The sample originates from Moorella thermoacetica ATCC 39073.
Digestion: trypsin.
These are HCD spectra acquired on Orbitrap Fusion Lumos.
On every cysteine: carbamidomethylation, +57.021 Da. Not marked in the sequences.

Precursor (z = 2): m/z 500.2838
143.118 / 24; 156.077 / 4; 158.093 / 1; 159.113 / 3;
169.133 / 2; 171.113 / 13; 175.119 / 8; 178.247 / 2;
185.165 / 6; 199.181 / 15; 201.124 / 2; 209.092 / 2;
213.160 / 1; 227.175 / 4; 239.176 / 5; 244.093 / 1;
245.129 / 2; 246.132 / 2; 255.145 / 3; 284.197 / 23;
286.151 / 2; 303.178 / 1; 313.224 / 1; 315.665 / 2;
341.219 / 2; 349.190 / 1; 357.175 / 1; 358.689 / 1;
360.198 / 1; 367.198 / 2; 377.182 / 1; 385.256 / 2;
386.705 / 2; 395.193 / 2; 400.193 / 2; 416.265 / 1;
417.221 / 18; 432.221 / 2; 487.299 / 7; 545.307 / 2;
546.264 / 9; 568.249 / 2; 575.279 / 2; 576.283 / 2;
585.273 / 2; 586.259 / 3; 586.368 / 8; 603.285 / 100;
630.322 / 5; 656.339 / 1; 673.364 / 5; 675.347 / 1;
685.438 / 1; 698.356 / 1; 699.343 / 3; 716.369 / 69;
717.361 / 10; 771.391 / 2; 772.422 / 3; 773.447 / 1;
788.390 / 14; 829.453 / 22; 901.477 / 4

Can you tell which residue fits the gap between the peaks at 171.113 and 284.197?
Peak-to-peak difference 113.084; matches leucine or isoleucine (L/I), residue mass 113.084.

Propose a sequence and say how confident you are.
GIIIGEGGQR
Estimated confidence: almost certain
Other candidates: none found

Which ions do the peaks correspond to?
603.285 -> y6, 716.369 -> y7, 143.118 -> a2, 284.197 -> b3, 829.453 -> y8, 417.221 -> y4, 199.181 -> internal II-CO, 171.113 -> b2, 546.264 -> y5, 175.119 -> y1, 227.175 -> internal II, 586.259 -> y6-NH3, 699.343 -> y7-NH3, 400.193 -> y4-NH3, 286.151 -> y2-NH3, 585.273 -> y6-H2O, 360.198 -> y3, 244.093 -> internal GEG, 303.178 -> y2, 358.689 -> y7 2+, 357.175 -> internal IGEG, 698.356 -> y7-H2O, 158.093 -> y1-NH3
Apparently also in the isolation window: EPSVVAIQR [z=2] - 416.265 -> y3, 487.299 -> y4, 586.368 -> y5, 685.438 -> y6